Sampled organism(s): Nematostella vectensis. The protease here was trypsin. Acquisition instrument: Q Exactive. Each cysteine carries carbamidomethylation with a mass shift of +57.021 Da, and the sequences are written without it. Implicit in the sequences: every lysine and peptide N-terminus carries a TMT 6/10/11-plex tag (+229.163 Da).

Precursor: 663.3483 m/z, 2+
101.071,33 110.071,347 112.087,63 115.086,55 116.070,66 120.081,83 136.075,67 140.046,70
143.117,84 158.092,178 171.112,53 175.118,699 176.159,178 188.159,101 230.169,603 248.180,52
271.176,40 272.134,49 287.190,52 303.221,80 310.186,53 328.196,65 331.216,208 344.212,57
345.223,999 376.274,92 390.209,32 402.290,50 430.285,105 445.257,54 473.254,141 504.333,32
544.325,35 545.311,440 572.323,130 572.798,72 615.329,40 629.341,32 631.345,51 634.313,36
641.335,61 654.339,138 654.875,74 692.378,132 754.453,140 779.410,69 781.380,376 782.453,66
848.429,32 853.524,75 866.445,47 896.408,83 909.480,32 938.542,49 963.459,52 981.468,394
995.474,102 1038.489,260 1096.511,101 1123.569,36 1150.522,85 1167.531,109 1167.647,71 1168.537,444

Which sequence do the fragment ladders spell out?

A neutral mass of 1324.682 Da follows from the precursor at m/z 663.3483 with charge 2+.

The y ladder begins at 19.018 (water plus a proton) and is read from the C-terminus:
y1 175.118: +156.100 = R
y3 345.223: +170.105 = a gap that may be A + V, or G + L/I (this step gives no order)
y? 634.313: +289.090 = a gap that may be C(+57.02) + E (this step gives no order)
y? 781.380: +147.067 = F
y? 896.408: +115.028 = D
y? 995.474: +99.066 = V
Mass difference, last y ion to MH+: 330.22 = T with the terminal +229.16

Series: b; read from: N-terminus; start: a proton (1.007):
b1 331.216: +330.209 = T with the terminal +229.16
b2 430.285: +99.069 = V
b3 545.311: +115.026 = D
b4 692.378: +147.067 = F
b5 779.410: +87.032 = S
b6 866.445: +87.035 = S
b7 981.468: +115.023 = D
b8 1038.489: +57.021 = G
Subtracting water and the last b ion from MH+: 269.19 = a gap that may be L/I + R (this step gives no order)

Given the precursor mass, the b ion at 1038.489 and the y ion at 175.118 break bonds that are 113.09 apart: L/I

The match is TVDFSSDGIR (calculated mass 1324.683 Da). Telling L from I takes more than these masses.

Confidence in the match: 99%
Assigned peaks:
112.09,imm R-NH3
120.08,imm F
143.12,int. GI-CO
158.09,y1-NH3
171.11,int. GI
175.12,y1
230.17,whole tag
271.18,y2-NH3
303.22,a1
328.20,y3-NH3
331.22,b1
345.22,y3
402.29,a2
430.29,b2
545.31,b3
634.31,y6
654.34,precursor-H2O^2
692.38,b4
779.41,b5
781.38,y7
848.43,b6-H2O
866.45,b6
896.41,y8
963.46,b7-H2O
981.47,b7
995.47,y9
1038.49,b8